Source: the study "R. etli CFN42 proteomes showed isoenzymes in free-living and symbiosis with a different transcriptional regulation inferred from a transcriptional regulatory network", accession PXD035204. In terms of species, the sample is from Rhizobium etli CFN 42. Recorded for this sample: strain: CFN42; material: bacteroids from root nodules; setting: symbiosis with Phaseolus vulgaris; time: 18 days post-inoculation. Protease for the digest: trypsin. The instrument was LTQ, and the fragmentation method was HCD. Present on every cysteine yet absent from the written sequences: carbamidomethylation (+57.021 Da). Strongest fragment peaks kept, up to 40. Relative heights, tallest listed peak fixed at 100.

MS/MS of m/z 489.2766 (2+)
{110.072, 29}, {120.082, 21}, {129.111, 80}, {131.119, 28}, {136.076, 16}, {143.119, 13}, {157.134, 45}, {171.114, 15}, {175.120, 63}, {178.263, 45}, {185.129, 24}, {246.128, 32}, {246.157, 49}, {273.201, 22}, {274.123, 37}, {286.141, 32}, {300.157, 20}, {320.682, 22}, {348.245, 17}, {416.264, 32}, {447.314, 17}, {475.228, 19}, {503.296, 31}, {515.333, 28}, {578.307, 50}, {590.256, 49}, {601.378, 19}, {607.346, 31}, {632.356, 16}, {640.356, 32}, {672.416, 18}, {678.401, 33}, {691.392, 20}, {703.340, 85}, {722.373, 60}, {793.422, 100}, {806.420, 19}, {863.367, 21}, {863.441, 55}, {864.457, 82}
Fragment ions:
175.120: y1 +R
416.264: y4 +AGI
515.333: y5 +V
678.401: y6 +Y
793.422: y7 +D
864.457: y8 +A
185.129: b2 +IA
300.157: b3 +D
157.134: a2
136.076: immonium Y
Interpretation: IADYVAGIR
Estimated confidence: very high, 99%
Could also be: none
Molecular formula: C44H72N12O13; Calculated mass: 976.5342 Da; Error: +4.6 ppm; Intensity explained: 31%; Bonds covered: 6 of 8; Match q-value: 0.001; Source protein: Dihydroorotate dehydrogenase (quinone) (pyrD, Q2KCS8); Position in protein: 150-158; Taxon: Rhizobium etli; Order not fixed by the main ion series: A6-I8